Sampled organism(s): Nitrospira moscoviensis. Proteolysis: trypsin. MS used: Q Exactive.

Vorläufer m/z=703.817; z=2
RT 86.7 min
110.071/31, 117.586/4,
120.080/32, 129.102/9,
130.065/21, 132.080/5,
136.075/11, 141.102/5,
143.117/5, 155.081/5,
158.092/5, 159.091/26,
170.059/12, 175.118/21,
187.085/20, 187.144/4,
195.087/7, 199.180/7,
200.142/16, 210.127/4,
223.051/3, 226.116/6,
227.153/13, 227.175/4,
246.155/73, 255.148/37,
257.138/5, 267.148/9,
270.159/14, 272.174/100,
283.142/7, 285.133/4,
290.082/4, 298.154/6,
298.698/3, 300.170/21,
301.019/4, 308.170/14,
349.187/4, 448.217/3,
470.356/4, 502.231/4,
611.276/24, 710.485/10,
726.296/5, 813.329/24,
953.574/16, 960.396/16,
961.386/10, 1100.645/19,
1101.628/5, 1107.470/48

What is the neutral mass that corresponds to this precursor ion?
1405.619 Da, found by subtracting 1.00728 from the m/z and multiplying the difference by 2.

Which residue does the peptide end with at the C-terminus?
R (arginine).

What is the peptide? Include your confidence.
  WIFFSDYSDAR (99%)

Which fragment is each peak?
120.08 [imm(F)]; 136.08 [imm(Y)]; 158.09 [y1-NH3+]; 159.09 [imm(W)]; 175.12 [y1+]; 246.16 [y2+]; 272.17 [a2+]; 300.17 [b2+]; 448.22 [y4+]; 611.28 [y5+]; 726.30 [y6+]; 813.33 [y7+]; 960.40 [y8+]; 1107.47 [y9+]

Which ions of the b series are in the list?
b2.

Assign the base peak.
The ion a2+ accounts for m/z 272.174: the first 2 residues (WI), charge 1+, minus CO.

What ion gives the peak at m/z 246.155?
m/z: 246.155 | Ion: y2+ | Description: the last 2 residues (AR), charge 1+